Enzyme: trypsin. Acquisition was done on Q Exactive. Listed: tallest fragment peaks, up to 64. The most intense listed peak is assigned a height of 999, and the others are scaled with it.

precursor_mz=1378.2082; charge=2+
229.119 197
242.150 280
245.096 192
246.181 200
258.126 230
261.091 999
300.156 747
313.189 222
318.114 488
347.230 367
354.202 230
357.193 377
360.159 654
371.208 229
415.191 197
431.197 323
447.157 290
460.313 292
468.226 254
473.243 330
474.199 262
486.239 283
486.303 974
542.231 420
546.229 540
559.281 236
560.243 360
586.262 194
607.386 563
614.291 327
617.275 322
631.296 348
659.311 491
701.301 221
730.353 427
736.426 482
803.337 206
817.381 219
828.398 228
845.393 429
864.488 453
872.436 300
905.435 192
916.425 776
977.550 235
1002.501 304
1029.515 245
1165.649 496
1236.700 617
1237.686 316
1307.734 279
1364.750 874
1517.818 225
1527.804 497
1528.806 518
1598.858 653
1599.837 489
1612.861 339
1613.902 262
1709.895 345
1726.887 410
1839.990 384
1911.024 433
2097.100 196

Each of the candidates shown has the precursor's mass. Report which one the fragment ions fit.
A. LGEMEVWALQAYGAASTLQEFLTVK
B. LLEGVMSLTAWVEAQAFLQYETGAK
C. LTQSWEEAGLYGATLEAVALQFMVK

A, peptide LGEMEVWALQAYGAASTLQEFLTVK.

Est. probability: 99%
Fragment ions: 229.12: internal EV, 242.15: internal LQ, 246.18: y2, 258.13: internal WA, 261.09: internal EM, 300.16: b3, 313.19: internal ALQ, 318.11: internal GEM, 347.23: y3, 357.19: internal VWA, 360.16: internal MEV, 371.21: internal WAL, 431.20: b4, 447.16: internal GEME, 460.31: y4, 486.24: internal EVWA, 542.23: b5-H2O, 560.24: b5, 607.39: y5, 659.31: b6, 736.43: y6, 845.39: b7, 864.49: y7, 916.43: b8, 977.55: y8, 1029.52: b9, 1165.65: y10, 1236.70: y11, 1307.73: y12, 1364.75: y13, 1527.80: y14, 1528.81: y14 iso1, 1598.86: y15, 1709.90: y16-NH3, 1726.89: y16, 1839.99: y17, 1911.02: y18, 2097.10: y19